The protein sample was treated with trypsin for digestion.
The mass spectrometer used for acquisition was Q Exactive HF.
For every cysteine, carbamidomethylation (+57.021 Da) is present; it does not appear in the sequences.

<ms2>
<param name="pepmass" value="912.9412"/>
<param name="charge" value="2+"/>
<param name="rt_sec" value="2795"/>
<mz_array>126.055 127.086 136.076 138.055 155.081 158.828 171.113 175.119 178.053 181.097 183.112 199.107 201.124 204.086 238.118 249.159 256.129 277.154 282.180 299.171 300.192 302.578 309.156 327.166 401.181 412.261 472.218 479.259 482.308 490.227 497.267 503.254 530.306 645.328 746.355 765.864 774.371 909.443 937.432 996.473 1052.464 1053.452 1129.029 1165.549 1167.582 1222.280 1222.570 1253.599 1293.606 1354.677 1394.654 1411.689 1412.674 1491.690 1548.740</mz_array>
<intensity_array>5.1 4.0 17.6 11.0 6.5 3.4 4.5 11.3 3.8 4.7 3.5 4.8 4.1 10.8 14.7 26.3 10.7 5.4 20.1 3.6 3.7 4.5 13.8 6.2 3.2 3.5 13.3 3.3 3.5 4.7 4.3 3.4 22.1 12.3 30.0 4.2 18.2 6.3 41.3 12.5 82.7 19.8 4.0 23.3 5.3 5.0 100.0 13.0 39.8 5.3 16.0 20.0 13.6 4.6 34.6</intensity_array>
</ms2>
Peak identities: 127.086: internal GP-CO; 136.076: immonium Y; 155.081: internal GP; 171.113: internal GI; 175.119: y1; 181.097: internal PT-H2O; 199.107: internal PT; 238.118: internal GPT-H2O; 249.159: a2; 256.129: internal GPT; 277.154: b2; 327.166: internal GPTA; 530.306: y4; 645.328: y5; 746.355: y13 2+; 765.864: y14-H2O 2+; 774.371: y6; 937.432: y7; 1052.464: y8; 1165.549: y9; 1222.570: y10; 1293.606: y11; 1394.654: y12; 1491.690: y13; 1548.740: y14
Best candidate: IYGPTAGIDYEDNQLR, firm
Chemical formula: C80H121N21O28; Theoretical neutral mass: 1823.8690 Da; Share of listed intensity explained: 70%; Bond coverage: 12 of 15; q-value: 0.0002; Observed mass: 1823.868 Da; Residues whose order the peaks leave open: I1-Y2, N13-L15